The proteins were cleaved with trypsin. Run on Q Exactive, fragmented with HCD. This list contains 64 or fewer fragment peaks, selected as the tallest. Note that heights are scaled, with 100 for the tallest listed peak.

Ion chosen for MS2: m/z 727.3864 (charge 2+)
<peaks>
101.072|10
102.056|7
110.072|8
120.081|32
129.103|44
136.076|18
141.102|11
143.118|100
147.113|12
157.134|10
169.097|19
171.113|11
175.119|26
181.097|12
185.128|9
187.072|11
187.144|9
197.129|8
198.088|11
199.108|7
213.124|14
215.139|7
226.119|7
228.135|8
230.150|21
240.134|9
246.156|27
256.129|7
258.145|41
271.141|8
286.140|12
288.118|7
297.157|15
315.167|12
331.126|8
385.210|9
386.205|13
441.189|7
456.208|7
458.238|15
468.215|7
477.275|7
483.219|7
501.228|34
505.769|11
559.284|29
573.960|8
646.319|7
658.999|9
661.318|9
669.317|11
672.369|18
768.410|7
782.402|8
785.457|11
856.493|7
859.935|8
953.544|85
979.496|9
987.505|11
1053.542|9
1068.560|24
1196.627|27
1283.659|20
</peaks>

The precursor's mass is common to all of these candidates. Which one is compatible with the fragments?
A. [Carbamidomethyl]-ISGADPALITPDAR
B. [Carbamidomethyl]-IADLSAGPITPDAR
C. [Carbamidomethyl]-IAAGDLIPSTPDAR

A. The number of matched b and y ions is 19 for A, 9 for B and 7 for C.

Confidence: high, 85%
Peak assignments:
141.102: int(PA-CO)
143.118: a1
157.134: int(AL-CO)
169.097: int(PA)
171.113: b1
175.119: y1
181.097: int(TP-H2O)
185.128: int(AL)
187.072: int(AD)
187.144: int(IT-CO)
197.129: int(IT-H2O)
199.108: int(TP)
215.139: int(IT)
230.150: a2
240.134: b2-H2O
246.156: y2
258.145: b2
297.157: b3-H2O
315.167: b3
331.126: int(SGAD)
386.205: b4
458.238: y4
477.275: y9²⁺
483.219: b5-H2O
501.228: b5
559.284: y5
669.317: b7
672.369: y6
782.402: b8
785.457: y7
856.493: y8
953.544: y9
1068.560: y10
1196.627: y12
1283.659: y13